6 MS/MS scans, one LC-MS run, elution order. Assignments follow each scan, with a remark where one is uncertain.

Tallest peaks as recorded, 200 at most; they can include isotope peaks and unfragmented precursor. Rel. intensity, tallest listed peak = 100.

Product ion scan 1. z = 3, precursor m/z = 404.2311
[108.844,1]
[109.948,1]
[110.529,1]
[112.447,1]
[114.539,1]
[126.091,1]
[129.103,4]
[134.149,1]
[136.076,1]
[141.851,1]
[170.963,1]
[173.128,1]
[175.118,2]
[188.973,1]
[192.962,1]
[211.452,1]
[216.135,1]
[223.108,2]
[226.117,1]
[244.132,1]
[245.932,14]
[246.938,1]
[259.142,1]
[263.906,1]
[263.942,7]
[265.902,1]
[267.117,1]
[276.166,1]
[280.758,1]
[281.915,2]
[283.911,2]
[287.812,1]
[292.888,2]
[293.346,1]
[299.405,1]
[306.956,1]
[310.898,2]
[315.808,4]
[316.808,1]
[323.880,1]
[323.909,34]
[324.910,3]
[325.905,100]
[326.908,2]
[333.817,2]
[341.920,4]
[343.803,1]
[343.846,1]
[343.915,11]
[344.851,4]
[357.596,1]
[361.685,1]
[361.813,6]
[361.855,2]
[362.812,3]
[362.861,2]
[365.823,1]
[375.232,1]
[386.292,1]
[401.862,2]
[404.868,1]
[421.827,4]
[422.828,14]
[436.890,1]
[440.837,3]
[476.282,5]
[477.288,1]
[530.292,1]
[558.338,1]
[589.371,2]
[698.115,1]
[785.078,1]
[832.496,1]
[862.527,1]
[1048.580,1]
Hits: {"KSYDKITVTR": "90%"}
Elemental formula: C53H91N15O17
Backbone bonds with an ion: 7 of 9
Taxon: Homo sapiens
Residues whose order the peaks leave open: K1-S2, D4-K5
Interpreted peaks:
immonium Y: 136.08
y1: 175.12
b2: 216.14
y2-NH3: 259.14
y2: 276.17
y3: 375.23
y4: 476.28
y4 13C: 477.29
y5: 589.37
y7: 832.50

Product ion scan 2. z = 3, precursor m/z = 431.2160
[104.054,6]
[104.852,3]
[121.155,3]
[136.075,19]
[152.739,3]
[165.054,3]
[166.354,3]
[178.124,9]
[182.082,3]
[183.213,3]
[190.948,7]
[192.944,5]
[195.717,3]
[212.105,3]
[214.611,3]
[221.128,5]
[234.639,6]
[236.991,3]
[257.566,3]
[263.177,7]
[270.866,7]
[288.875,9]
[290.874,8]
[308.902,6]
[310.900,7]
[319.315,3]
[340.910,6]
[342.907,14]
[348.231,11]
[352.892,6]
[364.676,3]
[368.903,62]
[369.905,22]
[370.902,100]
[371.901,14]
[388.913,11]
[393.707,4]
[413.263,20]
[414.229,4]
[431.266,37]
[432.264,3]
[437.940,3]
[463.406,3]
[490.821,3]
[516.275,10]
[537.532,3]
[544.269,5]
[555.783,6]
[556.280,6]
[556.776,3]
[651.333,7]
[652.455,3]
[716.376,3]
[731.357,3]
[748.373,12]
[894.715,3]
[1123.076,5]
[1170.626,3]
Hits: no confident match

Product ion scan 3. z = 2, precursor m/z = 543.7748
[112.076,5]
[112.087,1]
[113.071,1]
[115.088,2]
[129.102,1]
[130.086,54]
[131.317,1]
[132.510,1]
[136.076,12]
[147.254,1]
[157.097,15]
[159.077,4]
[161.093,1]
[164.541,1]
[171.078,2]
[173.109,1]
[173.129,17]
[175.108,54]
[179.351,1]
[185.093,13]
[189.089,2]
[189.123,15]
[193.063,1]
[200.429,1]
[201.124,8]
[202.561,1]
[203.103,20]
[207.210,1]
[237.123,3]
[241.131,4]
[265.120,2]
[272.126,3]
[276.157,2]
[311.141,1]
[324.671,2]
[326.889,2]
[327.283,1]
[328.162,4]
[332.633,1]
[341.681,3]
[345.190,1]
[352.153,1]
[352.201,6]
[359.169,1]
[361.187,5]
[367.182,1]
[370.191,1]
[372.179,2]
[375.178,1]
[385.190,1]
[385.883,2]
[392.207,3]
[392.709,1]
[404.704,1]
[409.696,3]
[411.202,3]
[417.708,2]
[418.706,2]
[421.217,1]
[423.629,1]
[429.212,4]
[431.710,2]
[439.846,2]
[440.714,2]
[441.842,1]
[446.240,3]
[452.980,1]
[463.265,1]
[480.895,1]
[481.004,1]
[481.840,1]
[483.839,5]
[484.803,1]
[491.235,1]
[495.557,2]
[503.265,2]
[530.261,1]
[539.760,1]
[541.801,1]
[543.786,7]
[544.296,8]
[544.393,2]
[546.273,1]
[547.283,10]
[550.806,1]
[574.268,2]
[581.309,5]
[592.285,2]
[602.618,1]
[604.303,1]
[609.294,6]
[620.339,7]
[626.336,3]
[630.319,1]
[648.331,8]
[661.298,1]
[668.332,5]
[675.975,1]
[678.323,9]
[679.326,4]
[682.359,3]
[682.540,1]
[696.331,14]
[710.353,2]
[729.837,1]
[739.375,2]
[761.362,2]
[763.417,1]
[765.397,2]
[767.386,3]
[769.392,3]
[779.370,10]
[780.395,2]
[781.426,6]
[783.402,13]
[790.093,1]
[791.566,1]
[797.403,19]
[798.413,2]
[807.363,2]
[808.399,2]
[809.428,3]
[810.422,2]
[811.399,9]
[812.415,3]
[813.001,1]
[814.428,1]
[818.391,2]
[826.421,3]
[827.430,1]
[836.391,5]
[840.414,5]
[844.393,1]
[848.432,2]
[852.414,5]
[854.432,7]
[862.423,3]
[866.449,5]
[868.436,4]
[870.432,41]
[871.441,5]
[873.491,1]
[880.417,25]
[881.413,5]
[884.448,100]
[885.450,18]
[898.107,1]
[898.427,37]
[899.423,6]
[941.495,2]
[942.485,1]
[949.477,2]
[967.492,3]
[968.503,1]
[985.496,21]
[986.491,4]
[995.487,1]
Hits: {"TTSTRTYSLG": "99%"}
Elemental formula: C45H75N13O18
Backbone bonds with an ion: 6 of 9
Taxon: Homo sapiens
Residues whose order the peaks leave open: S3-R5, L9-G10
Interpreted peaks:
immonium R-NH3: 112.09
immonium Y: 136.08
int. TS-CO: 161.09
int. TS-H2O: 171.08
int. SL-CO: 173.13
a2: 175.11
b2-H2O: 185.09
int. TS: 189.09
y2: 189.12
int. SL: 201.12
b2: 203.10
int. TY-CO: 237.12
int. TY: 265.12
b3-H2O: 272.13
y3: 276.16
b6^2: 324.67
int. STR: 345.19
int. TYS: 352.15
int. RTY: 421.22
b8-H2O^2: 440.71
int. TSTR: 446.24
b5-NH3: 530.26
b5: 547.28
a6: 620.34
b6-H2O: 630.32
b6: 648.33
y7-NH3: 780.40
a7: 783.40
b7: 811.40
a8: 870.43
a8 13C: 871.44
b8-H2O: 880.42
b8-H2O 13C: 881.41
y8: 884.45
y8 13C: 885.45
b8: 898.43
b8 13C: 899.42
y9-H2O: 967.49
y9-H2O 13C: 968.50
y9: 985.50
y9 13C: 986.49

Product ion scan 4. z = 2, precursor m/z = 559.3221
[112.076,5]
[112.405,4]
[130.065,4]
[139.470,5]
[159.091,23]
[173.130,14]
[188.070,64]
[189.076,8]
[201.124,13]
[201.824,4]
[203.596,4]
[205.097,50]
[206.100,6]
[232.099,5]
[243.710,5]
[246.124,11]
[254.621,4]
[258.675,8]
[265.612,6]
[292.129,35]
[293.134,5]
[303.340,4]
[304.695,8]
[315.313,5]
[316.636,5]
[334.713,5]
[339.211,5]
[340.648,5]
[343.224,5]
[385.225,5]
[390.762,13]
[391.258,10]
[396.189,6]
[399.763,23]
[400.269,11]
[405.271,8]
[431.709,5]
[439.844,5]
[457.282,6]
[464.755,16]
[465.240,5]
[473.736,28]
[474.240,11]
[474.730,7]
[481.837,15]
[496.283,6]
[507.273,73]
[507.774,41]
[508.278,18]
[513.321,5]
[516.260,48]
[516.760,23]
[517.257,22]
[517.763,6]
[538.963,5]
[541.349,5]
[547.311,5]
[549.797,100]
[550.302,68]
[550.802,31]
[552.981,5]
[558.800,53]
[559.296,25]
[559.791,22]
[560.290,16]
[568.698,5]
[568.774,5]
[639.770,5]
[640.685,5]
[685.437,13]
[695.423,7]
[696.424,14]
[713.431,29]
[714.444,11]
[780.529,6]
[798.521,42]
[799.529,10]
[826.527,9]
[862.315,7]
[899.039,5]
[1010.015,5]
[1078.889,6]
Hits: {"EVRKLSISW": "98%"}
Elemental formula: C51H84N14O14
Backbone bonds with an ion: 5 of 8
Taxon: Homo sapiens
Residues whose order the peaks leave open: E1-R3, L5-S6
Interpreted peaks:
immonium W: 159.09
a2: 201.12
y1: 205.10
y1 13C: 206.10
y2: 292.13
y2 13C: 293.13
b5-H2O^2: 304.70
b3: 385.23
b8^2: 457.28
y4-H2O: 474.24
b4-NH3: 496.28
b4: 513.32
b6-H2O: 695.42
b6-NH3: 696.42
b6: 713.43
b7: 826.53

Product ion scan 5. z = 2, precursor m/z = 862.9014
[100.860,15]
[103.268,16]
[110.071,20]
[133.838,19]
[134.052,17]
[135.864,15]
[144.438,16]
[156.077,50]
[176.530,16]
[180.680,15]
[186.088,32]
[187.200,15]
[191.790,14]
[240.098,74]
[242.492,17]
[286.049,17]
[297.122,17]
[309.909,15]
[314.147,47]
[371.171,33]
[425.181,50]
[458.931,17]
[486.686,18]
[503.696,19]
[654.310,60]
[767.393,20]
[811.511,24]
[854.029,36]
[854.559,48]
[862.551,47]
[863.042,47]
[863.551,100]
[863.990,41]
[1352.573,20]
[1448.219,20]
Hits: {"[Gln->pyro-Glu]-QQGQFWGQKPWSQH": "90%"}
Elemental formula: C80H105N23O21
Backbone bonds with an ion: 6 of 13
Taxon: Homo sapiens
Residues whose order the peaks leave open: Q1-Q2, F5-K9, P10-W11, S12-Q13
Interpreted peaks:
immonium H: 110.07
y1: 156.08
b2: 240.10
b3: 297.12
int. QGQ: 314.15
y3: 371.17
b4: 425.18
y5: 654.31

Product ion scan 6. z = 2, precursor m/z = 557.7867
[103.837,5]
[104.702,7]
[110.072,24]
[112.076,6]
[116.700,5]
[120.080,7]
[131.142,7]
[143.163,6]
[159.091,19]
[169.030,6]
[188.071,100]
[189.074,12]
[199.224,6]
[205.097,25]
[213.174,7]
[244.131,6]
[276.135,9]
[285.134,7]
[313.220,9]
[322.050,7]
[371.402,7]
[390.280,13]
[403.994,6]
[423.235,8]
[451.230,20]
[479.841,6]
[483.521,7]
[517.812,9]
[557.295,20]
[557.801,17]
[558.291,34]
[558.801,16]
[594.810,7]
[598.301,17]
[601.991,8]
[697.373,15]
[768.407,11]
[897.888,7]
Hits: {"EALHFVAAAW": "98%"}
Elemental formula: C54H75N13O13
Backbone bonds with an ion: 6 of 9
Taxon: Homo sapiens
Residues whose order the peaks leave open: E1-H4
Interpreted peaks:
immonium H: 110.07
immonium F: 120.08
immonium W: 159.09
y1: 205.10
y2: 276.14
a4: 423.24
b4: 451.23
b5: 598.30
b6: 697.37
b7: 768.41

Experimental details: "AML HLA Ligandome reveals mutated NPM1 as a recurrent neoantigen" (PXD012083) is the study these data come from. Taxon: Homo sapiens. Experimental condition: material: peripheral blood mononuclear cells; clinical group: acute myeloid leukemia; extract: HLA-bound peptides (immunoprecipitation). The peptides were analyzed without enzymatic digestion. The experiment used HCD for fragmentation.